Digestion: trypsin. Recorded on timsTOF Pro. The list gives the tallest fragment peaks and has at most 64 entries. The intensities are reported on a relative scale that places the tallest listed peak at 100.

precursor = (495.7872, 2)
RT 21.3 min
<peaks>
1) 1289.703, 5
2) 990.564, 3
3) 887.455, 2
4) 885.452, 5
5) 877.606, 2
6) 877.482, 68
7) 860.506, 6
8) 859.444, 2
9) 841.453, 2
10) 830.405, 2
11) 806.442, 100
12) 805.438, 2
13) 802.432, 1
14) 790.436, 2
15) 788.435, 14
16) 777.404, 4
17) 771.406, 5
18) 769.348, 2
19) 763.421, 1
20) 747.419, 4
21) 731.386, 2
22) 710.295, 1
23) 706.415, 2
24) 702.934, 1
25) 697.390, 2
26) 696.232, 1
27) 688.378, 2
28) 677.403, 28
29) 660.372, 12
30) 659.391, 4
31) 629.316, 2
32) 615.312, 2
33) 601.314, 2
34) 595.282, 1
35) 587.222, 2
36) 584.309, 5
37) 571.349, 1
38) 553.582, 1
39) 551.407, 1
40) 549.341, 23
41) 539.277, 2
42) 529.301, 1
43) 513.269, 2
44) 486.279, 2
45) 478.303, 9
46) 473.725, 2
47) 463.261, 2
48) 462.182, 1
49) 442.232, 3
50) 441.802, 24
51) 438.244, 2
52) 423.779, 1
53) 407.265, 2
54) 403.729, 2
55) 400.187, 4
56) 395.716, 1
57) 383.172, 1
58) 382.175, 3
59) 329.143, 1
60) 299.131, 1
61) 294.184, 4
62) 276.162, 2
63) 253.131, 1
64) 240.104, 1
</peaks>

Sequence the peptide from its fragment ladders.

Taking the precursor at m/z 495.7872 with its charge of 2+, we get a neutral mass of 989.560 Da.

Stepping through the y ions from the C-terminus, beginning from water plus a proton (19.018):
y2 294.184: +275.166 = tentatively F + K, order unknown
y3 407.265: +113.081 = L/I
y4 478.303: +71.038 = A
y5 549.341: +71.038 = A
y6 677.403: +128.062 = Q
y7 806.442: +129.039 = E
y8 877.482: +71.040 = A
The last y ion falls 113.09 short of MH+, which corresponds to L/I

The b-ion series, read from the N-terminus, with a start of 1.007 (one proton):
b ion 442.232: +441.225 = an open gap
b ion 513.269: +71.037 = A
b ion 584.309: +71.040 = A
b ion 697.390: +113.081 = L/I
Gap between the last b ion and the whole peptide (MH+, less water): 275.17 = tentatively F + K, order unknown

From these steps alone: LAEQAAL<275.166>. Mass does not tell L from I, so L stands for either.

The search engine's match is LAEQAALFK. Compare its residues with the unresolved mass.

The gap of 275.166 is FK, calculated 275.163.
The peptide's calculated mass is 989.555 Da.

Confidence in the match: confident
Identified fragments: y2+ = 294.184, AEQA internal = 400.187, y7++ = 403.729, y3+ = 407.265, b4+ = 442.232, y4+ = 478.303, b5+ = 513.269, y5+ = 549.341, b6+ = 584.309, y6-NH3+ = 660.372, y6+ = 677.403, b7+ = 697.390, y7-H2O+ = 788.435, y7+ = 806.442, y8+ = 877.482, parent+ = 990.564